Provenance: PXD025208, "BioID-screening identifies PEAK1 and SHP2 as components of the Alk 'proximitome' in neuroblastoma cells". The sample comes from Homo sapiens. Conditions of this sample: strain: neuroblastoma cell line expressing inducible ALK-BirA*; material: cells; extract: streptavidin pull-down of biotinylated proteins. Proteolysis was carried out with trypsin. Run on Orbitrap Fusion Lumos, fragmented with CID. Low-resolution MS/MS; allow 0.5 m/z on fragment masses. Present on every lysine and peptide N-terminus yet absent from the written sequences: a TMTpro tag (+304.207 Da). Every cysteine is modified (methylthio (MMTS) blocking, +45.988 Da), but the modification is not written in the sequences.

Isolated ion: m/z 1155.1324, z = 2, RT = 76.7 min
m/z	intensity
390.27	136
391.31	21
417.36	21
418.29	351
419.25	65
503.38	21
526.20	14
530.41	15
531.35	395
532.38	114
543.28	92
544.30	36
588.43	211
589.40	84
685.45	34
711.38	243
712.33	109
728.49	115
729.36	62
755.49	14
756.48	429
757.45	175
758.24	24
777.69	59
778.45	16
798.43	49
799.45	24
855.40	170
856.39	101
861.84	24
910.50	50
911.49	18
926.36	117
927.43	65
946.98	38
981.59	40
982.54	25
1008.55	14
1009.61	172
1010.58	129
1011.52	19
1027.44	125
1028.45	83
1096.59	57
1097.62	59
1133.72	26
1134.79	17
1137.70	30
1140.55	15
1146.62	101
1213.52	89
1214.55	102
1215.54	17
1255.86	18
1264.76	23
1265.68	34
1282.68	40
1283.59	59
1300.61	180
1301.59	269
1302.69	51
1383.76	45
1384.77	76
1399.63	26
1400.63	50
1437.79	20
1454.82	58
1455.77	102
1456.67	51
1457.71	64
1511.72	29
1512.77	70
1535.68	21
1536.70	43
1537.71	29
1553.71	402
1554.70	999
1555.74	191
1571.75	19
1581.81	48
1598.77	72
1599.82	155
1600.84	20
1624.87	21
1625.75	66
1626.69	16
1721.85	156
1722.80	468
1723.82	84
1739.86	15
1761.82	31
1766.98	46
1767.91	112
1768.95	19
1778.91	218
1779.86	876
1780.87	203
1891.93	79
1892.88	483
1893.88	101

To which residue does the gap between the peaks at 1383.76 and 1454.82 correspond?
The spacing comes out at 71.06. That corresponds to alanine (A), residue mass 71.04.

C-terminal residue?
Arginine (R).

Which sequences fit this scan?
#1 LLGPAPGVSWTAGSPAPAEAR (prob. 99%)

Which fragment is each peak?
{"y5": 543.28, "y7": 711.38, "y8": 798.43, "y9": 855.40, "y10": 926.36, "y11": 1027.44, "y12": 1213.52, "y13": 1300.61, "y14": 1399.63, "y16": 1553.71, "y17": 1624.87, "y18": 1721.85, "y19": 1778.91, "y20": 1891.93, "b1": 418.29, "b2": 531.35, "b3": 588.43, "b4": 685.45, "b5": 756.48, "b7": 910.50, "b8": 1009.61, "b9": 1096.59, "b11": 1383.76, "b12": 1454.82, "b13": 1511.72, "b14": 1598.77, "b16": 1766.98, "y5-NH3": 526.20, "y13-NH3": 1283.59, "y16-H2O": 1535.68, "y16-NH3": 1536.70, "y19-NH3": 1761.82, "b10-H2O": 1264.76, "b10-NH3": 1265.68, "b12-NH3": 1437.79, "b14-NH3": 1581.81, "a1": 390.27, "a2": 503.38, "a5": 728.49, "a8": 981.59, "b1+i": 419.25, "b2+i": 532.38, "y5+i": 544.30, "b3+i": 589.40, "y7+i": 712.33, "b5+i": 757.45, "y8+i": 799.45, "y9+i": 856.39, "b7+i": 911.49, "y10+i": 927.43, "b8+i": 1010.58, "y11+i": 1028.45, "y16-NH3+i": 1537.71}

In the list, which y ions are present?
y5, y7, y8, y9, y10, y11, y12, y13, y14, y16, y17, y18, y19 and y20.

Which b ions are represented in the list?
b1, b2, b3, b4, b5, b7, b8, b9, b11, b12, b13, b14 and b16.